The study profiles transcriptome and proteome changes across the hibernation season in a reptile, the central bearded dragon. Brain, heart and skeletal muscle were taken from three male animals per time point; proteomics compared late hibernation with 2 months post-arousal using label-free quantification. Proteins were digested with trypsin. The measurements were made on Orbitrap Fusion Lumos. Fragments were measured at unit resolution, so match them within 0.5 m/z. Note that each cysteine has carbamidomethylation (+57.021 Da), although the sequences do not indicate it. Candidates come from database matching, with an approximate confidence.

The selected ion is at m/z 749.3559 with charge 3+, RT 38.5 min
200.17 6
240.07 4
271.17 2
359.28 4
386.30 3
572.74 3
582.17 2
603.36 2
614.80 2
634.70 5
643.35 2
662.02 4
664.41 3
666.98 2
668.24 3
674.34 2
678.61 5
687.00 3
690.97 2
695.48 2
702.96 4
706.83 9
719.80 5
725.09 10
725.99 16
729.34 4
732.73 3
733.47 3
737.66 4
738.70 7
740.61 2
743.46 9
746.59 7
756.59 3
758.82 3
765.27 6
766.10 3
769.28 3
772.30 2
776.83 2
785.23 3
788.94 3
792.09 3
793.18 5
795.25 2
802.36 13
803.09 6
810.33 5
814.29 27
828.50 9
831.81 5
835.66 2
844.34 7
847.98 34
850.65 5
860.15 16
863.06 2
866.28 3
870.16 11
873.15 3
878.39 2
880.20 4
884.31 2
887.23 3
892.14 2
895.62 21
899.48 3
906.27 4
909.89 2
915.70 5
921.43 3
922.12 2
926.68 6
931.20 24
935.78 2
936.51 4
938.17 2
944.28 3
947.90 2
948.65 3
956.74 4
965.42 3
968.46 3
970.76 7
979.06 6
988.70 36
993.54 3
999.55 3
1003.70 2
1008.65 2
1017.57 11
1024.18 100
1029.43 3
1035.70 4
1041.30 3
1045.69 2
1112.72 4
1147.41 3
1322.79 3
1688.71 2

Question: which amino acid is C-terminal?
R, arginine.

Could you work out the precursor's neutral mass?
2245.046 Da. Working: subtract the proton mass 1.00728 from the m/z, then multiply by 3.

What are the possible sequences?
{"AKADAADQAAQSARQECDIAR": "99%"}

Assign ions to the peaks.
y3 359.28, y12++ 702.96, y14++ 802.36, y15++ 860.15, y16++ 895.62, y17++ 931.20, y18++ 988.70, y19++ 1024.18, y20+++ 725.99, b2 200.17, b3 271.17, b7 643.35, a9 814.29